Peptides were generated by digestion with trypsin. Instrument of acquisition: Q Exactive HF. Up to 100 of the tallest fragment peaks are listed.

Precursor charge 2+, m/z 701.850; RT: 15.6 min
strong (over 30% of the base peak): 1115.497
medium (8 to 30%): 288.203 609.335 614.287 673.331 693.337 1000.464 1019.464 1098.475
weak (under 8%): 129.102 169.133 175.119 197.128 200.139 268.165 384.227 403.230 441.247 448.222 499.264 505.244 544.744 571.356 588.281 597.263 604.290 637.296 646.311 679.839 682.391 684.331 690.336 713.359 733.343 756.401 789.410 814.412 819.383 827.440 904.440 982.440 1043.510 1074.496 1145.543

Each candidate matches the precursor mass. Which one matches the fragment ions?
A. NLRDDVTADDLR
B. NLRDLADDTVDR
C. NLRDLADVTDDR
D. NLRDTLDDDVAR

Best fit: A
Matched ions (b and y): 14 for A, 5 for B, 5 for C and 5 for D.

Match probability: 99%
Assigned peaks:
mz,ion
175.12,y1+
200.14,a2+
288.20,y2+
403.23,y3+
499.26,b4+
588.28,y10++
597.26,b5-NH3+
614.29,b5+
690.34,y6+
693.34,prec-NH3++
713.36,b6+
789.41,y7+
814.41,b7+
904.44,y8+
1000.46,b9+
1019.46,y9+
1098.48,b10-NH3+
1115.50,b10+